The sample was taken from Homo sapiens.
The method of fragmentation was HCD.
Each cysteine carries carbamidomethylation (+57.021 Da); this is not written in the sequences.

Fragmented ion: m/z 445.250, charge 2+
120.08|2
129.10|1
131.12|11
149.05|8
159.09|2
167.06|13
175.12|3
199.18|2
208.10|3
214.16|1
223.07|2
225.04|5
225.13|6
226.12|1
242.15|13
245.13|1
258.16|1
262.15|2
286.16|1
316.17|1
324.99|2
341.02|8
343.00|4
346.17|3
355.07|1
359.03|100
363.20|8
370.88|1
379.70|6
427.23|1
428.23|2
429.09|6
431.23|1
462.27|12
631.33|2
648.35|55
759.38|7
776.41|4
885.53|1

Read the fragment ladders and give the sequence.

The precursor at m/z 445.250, charge 2+, has a neutral mass of 888.485 Da.

y series (read from the C-terminus; start 19.018, water plus a proton):
y1 175.12: +156.10 = R
y2 262.15: +87.03 = S
y3 363.20: +101.05 = T
y4 462.27: +99.07 = V
y5 648.35: +186.08 = W
y6 776.41: +128.06 = Q
From the last y ion to the intact peptide (MH+): 113.08 = L/I

Here is the b series, read from the N-terminus and starting from a proton (1.007):
b2 242.15: +241.14 = possibly L/I + Q (order not shown)
b3 428.23: +186.08 = W

The peptide that matches is LQWVTSR, with a calculated mass of 888.482 Da. The mass differences alone cannot distinguish L from I.

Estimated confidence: 99%
Ions assigned: imm(W) = 159.09, y1 = 175.12, a2 = 214.16, b2-NH3 = 225.13, b2 = 242.15, y2-NH3 = 245.13, int WV-CO = 258.16, y2 = 262.15, int WV = 286.16, y5-NH3++ = 316.17, y3-NH3 = 346.17, y3 = 363.20, y6-H2O++ = 379.70, b3 = 428.23, y4 = 462.27, y5-NH3 = 631.33, y5 = 648.35, y6-NH3 = 759.38, y6 = 776.41